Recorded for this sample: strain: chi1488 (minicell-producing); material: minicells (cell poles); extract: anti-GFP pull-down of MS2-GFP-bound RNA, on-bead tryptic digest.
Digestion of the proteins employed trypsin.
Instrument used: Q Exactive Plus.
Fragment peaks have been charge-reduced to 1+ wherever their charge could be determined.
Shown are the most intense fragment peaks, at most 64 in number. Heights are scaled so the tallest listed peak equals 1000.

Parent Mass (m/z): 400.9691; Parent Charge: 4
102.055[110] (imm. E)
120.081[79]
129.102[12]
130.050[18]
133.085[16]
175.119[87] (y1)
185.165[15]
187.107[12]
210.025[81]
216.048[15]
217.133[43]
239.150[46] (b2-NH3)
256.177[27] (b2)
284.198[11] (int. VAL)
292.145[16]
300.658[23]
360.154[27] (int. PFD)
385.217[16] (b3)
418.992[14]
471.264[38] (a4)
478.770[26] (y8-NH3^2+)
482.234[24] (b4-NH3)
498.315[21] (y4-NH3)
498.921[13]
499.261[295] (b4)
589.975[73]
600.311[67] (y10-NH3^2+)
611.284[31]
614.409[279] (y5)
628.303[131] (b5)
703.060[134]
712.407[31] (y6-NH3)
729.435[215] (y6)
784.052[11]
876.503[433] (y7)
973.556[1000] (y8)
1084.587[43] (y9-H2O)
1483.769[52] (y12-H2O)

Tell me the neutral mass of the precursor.
Taking the proton mass 1.00728 off the m/z and then multiplying by 4 gives 1599.847 Da.

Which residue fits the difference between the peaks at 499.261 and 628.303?
A residue mass of 129.043, that of glutamate (E), matches the observed gap of 129.042.

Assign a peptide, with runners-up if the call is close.
VRENEPFDVALRR
ID confidence: 99%

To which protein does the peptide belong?
Small ribosomal subunit protein bS21 (rpsU, P68681), residues 6 to 18.

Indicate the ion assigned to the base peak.
At m/z 973.556 the ion is y8, which denotes the last 8 residues (PFDVALRR), charge 1+.